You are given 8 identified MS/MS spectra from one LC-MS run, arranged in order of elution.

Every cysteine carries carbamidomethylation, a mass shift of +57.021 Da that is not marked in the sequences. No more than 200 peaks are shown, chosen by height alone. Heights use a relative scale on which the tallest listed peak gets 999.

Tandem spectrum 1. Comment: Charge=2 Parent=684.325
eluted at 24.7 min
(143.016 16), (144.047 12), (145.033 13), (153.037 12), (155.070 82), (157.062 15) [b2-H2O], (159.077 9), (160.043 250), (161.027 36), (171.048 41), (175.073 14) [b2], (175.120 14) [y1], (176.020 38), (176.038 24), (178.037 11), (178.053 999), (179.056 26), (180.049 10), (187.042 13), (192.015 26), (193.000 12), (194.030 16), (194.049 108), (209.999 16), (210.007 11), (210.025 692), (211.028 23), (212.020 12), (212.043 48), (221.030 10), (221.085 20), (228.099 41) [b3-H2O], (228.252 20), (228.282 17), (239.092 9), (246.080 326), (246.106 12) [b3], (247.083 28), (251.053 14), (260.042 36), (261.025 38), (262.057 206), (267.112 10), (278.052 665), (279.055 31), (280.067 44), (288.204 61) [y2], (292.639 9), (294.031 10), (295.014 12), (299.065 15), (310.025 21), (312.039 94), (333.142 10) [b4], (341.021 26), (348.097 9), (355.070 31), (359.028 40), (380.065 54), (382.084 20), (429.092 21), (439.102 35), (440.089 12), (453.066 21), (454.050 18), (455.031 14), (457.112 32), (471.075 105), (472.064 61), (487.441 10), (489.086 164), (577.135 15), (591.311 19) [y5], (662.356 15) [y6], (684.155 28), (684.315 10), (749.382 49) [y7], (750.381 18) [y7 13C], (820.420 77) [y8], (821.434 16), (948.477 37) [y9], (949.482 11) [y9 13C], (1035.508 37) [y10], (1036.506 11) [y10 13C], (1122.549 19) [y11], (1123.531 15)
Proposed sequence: SSASSQASASTDIR
Match confidence: probable, 90%
Neutral mass: 1366.635 Da
Order not shown by the fragments: S10-D12

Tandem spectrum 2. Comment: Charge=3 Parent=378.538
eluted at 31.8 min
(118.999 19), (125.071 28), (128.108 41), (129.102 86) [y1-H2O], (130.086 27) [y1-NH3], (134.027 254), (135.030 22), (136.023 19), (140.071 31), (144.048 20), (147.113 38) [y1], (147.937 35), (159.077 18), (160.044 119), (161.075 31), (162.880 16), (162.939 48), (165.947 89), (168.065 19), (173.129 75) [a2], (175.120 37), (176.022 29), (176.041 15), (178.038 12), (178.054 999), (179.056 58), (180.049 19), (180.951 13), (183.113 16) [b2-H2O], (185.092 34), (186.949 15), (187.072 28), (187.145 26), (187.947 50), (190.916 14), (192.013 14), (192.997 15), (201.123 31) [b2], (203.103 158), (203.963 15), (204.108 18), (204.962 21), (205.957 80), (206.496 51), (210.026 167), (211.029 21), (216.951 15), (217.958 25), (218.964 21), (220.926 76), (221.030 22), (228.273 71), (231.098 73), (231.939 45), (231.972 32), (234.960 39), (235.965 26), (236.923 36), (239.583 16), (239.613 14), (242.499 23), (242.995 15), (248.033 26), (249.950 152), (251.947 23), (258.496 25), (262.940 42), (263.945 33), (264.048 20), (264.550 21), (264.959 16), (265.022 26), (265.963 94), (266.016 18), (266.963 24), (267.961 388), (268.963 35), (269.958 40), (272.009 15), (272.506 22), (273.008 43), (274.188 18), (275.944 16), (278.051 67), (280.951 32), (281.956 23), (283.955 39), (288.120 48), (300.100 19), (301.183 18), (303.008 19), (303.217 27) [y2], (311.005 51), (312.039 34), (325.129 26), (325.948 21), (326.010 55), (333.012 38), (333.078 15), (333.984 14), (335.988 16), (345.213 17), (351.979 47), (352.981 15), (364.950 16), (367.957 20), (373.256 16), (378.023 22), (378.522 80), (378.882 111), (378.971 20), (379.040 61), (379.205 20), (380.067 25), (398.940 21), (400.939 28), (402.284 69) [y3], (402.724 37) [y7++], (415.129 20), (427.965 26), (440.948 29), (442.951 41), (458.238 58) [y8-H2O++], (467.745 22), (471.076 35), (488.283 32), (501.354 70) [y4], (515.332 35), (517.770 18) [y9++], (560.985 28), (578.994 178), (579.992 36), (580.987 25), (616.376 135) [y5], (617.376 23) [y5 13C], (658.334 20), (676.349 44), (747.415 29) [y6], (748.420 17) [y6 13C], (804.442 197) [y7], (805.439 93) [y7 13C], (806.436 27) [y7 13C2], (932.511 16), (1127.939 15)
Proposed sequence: VTEGMDVVRK
Match confidence: probable, 90%
Neutral mass: 1132.592 Da
Order not shown by the fragments: none

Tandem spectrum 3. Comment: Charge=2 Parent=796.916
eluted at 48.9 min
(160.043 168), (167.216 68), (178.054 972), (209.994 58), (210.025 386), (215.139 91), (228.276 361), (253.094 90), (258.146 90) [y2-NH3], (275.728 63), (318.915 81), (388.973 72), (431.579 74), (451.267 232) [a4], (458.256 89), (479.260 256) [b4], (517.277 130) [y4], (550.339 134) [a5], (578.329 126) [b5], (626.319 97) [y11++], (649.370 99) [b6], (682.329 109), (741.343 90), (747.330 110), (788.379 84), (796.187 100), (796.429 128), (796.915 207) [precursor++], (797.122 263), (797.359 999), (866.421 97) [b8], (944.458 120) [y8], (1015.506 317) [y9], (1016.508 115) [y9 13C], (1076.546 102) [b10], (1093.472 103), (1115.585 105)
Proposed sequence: LLDHVACGPINQQK
Match confidence: probable, 90%
Neutral mass: 1591.817 Da
Order not shown by the fragments: L1-D3, C7-G8, P9-I10, N11-K14

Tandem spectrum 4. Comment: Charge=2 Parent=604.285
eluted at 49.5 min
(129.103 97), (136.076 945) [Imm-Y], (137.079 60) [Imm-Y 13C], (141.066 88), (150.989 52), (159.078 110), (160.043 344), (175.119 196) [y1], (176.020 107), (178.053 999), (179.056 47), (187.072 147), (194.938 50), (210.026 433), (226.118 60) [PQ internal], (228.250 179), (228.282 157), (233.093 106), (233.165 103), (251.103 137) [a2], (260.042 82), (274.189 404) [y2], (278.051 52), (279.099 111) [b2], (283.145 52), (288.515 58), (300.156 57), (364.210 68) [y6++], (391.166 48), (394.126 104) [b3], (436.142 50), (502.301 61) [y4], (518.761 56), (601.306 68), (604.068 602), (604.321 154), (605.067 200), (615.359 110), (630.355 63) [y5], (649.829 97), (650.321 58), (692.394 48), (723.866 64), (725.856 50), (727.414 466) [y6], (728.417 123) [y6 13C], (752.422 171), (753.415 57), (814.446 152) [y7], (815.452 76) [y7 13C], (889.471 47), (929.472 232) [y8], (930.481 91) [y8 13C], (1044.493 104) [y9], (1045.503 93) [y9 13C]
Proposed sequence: YDDSPQLDVR
Match confidence: secure, 99%
Neutral mass: 1206.555 Da
Order not shown by the fragments: L7-D8

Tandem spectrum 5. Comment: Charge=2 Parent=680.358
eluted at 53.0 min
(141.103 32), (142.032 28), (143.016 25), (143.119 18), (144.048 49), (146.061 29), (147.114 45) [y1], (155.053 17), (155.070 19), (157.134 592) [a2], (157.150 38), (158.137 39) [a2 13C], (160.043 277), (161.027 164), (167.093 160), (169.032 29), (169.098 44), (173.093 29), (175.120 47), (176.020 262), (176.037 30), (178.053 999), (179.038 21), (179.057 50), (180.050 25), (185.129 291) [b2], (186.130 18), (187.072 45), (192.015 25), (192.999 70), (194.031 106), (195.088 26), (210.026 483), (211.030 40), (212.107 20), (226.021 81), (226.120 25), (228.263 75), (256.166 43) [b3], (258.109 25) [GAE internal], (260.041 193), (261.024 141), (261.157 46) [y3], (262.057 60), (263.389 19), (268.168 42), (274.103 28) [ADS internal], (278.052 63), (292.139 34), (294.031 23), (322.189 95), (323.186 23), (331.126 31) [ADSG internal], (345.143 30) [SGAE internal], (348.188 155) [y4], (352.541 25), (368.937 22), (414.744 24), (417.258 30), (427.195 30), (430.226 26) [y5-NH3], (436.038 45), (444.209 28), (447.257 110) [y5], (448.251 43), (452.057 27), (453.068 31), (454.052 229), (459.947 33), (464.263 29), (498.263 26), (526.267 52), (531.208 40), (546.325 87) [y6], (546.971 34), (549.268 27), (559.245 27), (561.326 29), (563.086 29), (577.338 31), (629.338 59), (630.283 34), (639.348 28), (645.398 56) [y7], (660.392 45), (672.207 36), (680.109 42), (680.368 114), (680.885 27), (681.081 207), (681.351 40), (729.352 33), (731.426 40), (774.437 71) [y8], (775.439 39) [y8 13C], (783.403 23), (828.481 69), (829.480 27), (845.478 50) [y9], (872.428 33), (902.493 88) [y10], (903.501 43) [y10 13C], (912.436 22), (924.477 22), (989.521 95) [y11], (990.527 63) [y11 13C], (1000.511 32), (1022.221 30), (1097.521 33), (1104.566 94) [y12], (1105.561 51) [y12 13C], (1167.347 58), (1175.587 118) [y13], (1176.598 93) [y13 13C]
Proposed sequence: AIADSGAEVVVSGGK
Match confidence: secure, 99%
Neutral mass: 1358.701 Da
Order not shown by the fragments: A1-I2

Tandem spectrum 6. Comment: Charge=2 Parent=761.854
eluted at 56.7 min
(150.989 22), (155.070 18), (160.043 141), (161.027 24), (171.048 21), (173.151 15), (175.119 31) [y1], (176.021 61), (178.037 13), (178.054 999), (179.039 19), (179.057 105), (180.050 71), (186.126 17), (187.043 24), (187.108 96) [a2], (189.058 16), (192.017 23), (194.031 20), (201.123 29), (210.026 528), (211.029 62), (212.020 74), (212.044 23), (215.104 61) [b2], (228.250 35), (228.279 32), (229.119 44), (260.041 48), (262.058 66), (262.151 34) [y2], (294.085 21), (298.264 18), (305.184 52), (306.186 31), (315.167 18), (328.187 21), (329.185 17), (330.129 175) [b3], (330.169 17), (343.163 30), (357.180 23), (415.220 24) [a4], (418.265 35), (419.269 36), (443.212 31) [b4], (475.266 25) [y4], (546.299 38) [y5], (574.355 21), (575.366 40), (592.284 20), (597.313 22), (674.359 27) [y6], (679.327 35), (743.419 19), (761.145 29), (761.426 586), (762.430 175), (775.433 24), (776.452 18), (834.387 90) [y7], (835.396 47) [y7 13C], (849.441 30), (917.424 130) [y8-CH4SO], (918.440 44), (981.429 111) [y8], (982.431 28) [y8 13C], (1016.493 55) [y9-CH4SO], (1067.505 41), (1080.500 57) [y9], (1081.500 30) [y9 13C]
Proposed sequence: DVDLVM(+15.99)CQANVSR
Match confidence: secure, 99%
Neutral mass: 1521.693 Da
Order not shown by the fragments: D1-V2, N10-V11

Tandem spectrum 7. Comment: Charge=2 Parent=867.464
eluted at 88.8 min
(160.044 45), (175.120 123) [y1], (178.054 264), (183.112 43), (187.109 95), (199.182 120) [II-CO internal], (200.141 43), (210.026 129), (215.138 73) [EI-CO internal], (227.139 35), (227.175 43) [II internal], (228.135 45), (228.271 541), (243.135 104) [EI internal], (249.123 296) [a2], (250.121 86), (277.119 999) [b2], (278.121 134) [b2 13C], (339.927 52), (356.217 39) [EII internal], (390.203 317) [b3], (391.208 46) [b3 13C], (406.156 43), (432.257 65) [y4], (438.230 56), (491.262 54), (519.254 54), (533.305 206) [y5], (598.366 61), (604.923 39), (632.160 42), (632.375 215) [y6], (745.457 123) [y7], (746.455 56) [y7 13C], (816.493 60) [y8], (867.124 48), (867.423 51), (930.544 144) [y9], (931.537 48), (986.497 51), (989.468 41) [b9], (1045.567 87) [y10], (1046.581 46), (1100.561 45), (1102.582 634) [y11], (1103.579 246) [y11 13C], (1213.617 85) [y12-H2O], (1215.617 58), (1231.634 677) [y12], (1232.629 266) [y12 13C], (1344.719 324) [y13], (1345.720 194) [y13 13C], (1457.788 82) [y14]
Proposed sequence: FEIIEGDNAIVTGTVR
Match confidence: probable, 90%
Neutral mass: 1732.913 Da
Order not shown by the fragments: F1-E2, G13-V15

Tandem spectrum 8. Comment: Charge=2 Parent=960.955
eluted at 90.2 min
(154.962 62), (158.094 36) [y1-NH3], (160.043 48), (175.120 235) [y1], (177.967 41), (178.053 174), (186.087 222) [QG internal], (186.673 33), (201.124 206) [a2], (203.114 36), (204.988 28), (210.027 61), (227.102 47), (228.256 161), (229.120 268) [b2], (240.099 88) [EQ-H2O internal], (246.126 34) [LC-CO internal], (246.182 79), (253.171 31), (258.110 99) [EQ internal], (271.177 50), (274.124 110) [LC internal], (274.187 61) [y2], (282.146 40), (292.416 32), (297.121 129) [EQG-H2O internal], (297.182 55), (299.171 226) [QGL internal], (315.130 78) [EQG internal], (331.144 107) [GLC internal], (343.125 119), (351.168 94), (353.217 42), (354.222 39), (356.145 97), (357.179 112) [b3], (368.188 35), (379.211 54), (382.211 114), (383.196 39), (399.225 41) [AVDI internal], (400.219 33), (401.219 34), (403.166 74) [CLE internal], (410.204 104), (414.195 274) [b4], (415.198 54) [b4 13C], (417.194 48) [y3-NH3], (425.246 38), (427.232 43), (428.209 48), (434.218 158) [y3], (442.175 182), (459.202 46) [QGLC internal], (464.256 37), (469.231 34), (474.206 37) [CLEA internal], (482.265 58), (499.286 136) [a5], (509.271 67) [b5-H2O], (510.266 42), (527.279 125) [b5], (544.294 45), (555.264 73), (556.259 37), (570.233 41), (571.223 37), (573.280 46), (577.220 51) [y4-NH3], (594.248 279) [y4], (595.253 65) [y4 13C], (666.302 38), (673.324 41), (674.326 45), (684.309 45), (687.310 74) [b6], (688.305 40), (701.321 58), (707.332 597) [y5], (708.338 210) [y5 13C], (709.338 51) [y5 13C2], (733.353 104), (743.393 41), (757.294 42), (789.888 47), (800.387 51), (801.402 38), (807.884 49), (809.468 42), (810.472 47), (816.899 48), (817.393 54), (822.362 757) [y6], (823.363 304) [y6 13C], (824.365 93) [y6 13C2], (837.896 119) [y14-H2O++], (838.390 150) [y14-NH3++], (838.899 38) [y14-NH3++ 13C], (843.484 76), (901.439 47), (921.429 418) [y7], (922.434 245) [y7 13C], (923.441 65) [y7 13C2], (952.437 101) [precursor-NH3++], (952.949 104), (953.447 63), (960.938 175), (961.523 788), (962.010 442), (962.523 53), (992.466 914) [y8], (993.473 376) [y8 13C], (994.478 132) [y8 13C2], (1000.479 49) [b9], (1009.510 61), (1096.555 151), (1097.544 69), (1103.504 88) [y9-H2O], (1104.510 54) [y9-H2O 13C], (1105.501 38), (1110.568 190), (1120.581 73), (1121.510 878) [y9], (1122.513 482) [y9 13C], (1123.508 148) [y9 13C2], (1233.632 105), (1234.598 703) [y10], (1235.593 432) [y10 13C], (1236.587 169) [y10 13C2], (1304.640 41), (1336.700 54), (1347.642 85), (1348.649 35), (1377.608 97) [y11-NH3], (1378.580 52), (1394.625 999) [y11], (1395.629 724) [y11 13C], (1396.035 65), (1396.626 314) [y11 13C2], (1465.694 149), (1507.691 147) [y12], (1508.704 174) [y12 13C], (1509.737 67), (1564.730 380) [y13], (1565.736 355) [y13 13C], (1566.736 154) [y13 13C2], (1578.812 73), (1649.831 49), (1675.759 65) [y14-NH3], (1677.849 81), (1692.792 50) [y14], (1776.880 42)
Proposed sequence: VEQGLCLEAVDICCVR
Match confidence: secure, 99%
Protein match: Fibrillin-3 (DBV15_04486, A0A4S2KB25)
Neutral mass: 1919.895 Da
Order not shown by the fragments: V1-E2

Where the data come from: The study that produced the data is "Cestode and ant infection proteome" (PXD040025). Sampled organism(s): Temnothorax nylanderi. The study asks how the cestode Anomotaenia brevis changes its ant intermediate host Temnothorax nylanderi, which lives longer and changes behaviour and colour when infected. Haemolymph proteomes of infected ants and uninfected ants were compared to find parasite-secreted proteins and shifts in host proteins. Haemolymph in ammonium bicarbonate, reduced (DTT), alkylated (iodoacetamide), LysC/trypsin digested, C18 StageTip; nanoLC 50 cm C18, 90 min gradient, Orbitrap Exploris 480 Top20 DDA with HCD. The sample was digested using trypsin. Fragmentation: HCD.